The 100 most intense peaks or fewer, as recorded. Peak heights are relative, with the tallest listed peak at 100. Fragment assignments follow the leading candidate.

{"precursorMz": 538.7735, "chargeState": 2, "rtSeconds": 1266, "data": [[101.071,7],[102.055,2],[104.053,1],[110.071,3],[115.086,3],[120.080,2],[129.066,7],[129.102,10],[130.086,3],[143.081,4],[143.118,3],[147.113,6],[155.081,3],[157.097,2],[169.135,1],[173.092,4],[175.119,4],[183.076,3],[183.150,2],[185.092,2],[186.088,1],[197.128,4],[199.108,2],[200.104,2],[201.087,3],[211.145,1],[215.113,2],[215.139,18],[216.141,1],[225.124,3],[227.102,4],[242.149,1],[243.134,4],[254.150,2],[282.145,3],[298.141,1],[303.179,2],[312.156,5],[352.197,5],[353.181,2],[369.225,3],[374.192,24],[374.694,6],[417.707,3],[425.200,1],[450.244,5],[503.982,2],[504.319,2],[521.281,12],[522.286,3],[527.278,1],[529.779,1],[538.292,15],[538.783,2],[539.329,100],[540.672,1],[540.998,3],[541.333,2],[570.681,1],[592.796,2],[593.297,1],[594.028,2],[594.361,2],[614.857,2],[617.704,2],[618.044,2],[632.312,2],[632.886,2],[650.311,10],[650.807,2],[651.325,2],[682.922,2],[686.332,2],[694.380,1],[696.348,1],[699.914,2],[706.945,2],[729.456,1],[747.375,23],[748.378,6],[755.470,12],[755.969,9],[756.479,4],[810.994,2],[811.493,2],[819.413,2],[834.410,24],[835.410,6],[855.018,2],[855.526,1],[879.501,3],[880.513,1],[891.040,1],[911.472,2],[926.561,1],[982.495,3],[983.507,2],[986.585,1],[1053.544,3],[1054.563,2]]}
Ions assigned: 175.119 y1 | 303.179 y2 | 450.244 y3 | 521.281 y4 | 747.375 y6 | 374.192 y6^2 | 834.410 y7 | 417.707 y7^2 | 243.134 b2 | 632.312 y5-H2O | 225.124 b2-H2O | 312.156 b3-H2O | 102.055 a1 | 215.139 a2 | 298.141 internal PEA | 101.071 imm(Q) | 120.080 imm(F) | 216.141 a2 M+1 | 374.694 y6^2 M+1 | 522.286 y4 M+1 | 748.378 y6 M+1 | 835.410 y7 M+1
Ranked matches:
* EISPEAFQR, 99%
PTMs: none | Theoretical neutral mass: 1075.5298 Da | Mass error: +2.4 ppm | Protein match: threonine ammonia-lyase (Amuc_0585, B2UPE5) | Measured neutral mass: 1075.532 Da

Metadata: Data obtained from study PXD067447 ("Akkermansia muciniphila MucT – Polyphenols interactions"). Derived from Akkermansia muciniphila ATCC BAA-835. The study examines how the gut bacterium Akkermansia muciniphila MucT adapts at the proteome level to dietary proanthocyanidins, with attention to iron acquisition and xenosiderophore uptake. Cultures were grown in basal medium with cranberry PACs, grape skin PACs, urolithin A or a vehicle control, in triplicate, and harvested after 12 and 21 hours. Experimental condition: strain: MucT (ATCC BAA-835); material: cells; medium: basal medium; treatment: vehicle control; time: 21 h. The proteins had been digested by trypsin. Instrument: Orbitrap Exploris 480, HCD.